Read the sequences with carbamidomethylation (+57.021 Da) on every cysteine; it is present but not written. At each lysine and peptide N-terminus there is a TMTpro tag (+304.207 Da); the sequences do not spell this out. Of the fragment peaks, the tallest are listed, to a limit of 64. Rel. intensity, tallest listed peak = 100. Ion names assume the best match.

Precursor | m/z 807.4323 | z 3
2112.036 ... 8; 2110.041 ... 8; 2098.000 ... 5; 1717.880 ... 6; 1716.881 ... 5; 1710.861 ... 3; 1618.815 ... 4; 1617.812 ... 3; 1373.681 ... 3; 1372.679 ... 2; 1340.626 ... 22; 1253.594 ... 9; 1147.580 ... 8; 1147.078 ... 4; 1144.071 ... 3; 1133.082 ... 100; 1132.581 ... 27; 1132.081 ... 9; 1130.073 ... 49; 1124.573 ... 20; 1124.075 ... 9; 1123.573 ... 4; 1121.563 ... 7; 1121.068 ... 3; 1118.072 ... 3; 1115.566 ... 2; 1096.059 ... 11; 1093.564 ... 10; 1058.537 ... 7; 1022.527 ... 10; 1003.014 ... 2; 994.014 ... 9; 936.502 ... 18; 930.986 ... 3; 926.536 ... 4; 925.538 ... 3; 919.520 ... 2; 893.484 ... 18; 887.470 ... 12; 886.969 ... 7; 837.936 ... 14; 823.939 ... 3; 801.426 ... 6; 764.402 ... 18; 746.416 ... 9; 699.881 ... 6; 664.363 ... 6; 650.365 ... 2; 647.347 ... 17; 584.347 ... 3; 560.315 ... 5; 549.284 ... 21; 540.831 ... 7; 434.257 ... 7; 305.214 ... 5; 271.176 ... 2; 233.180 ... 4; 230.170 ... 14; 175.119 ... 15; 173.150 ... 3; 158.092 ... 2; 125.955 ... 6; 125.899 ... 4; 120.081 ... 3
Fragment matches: 175.12 = y1 +R, 560.32 = y5, 647.35 = y6 +S, 746.42 = y7 +V, 893.48 = y8 +F, 1022.53 = y9 +E, 1093.56 = y10 +A, 1253.59 = y11 +C, 1340.63 = y12 +S, 886.97 = y13^2 +K, 936.50 = y14^2 +V, 994.01 = y15^2 +D, 434.26 = b1 +E, 549.28 = b2 +D, 540.83 = b4^2 +VK, 584.35 = b5^2 +S, 664.36 = b6^2 +C, 699.88 = b7^2 +A, 764.40 = b8^2 +E, 837.94 = b9^2 +F, 887.47 = b10^2 +V, 930.99 = b11^2 +S, 1003.01 = b13^2 +GS, 158.09 = y1-NH3, 271.18 = y2-NH3, 1058.54 = b14-NH3^2, 801.43 = precursor-H2O^3, 120.08 = imm. F, 305.21 = cleaved tag
Interpretation: EDVKSCAEFVSGSQLR (prob. 99%)
Chemical formula: C91[13C]14H172N24[15N]4O34S
Precursor mass error: +3.6 ppm
Taxon: Mus musculus
Observed mass: 2419.275 Da

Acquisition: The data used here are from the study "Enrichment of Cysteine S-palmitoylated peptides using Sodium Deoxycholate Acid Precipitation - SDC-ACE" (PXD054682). The study's record names Acyrthosiphon pisum and Mus musculus. Recorded for this sample: material: tissue membrane protein fraction (pooled TMT mix of six tissues); tmt channels: kidney, heart, brain, liver, brown adipose tissue, white adipose tissue (2 replicates each), tissue mixture; extract: SDC-ACE enriched de-palmitoylated peptides; method: TMTpro labelling, high pH RP fractionation, Orbitrap Exploris 480, HCD; fraction: high pH fraction 04. enzyme=trypsin. Fragmentation mode: HCD.